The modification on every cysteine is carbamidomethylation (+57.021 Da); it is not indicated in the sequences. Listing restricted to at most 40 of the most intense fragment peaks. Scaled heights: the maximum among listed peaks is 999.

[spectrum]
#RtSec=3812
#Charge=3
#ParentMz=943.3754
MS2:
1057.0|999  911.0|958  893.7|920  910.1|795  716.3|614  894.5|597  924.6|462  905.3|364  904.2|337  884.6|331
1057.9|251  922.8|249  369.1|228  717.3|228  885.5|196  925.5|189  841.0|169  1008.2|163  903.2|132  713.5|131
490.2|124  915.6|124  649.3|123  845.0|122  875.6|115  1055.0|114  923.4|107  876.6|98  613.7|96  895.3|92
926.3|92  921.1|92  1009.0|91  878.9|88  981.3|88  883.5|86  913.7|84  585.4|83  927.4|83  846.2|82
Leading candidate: DGEQS(+79.97)PSEAS(+79.97)PSAQAGPENIPEPMSR (0.75); or DGEQSPS(+79.97)EAS(+79.97)PSAQAGPENIPEPMSR (0.10)
Fragment ions, assuming the first:
| m/z | ion |
|---|---|
| 1057.0 | b20++ |
| 911.0 | p-H3PO4+++ |
| 910.1 | b8+ |
| 716.3 | y6+ |
| 894.5 | b18-H3PO4++ |
| 924.6 | y17++ |
| 841.0 | y16++ |
| 1008.2 | b20-H3PO4++ |
| 713.5 | y13++ |
| 490.2 | y4+ |
| 649.3 | y12++ |
| 875.6 | y17-H3PO4++ |
| 613.7 | y11++ |
| 878.9 | b17++ |
| 981.3 | b9+ |
| 585.4 | y10++ |

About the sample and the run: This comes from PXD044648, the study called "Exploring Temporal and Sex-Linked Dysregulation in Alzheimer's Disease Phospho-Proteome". Species of origin: Mus musculus. The sample: material: hippocampus; time: 9 months of age; extract: TiO2-enriched phosphopeptides. Cleaved with trypsin. Tandem mass spectra were obtained on LTQ Orbitrap Elite by means of CID fragmentation. Expect fragment mass errors of up to 0.5 m/z.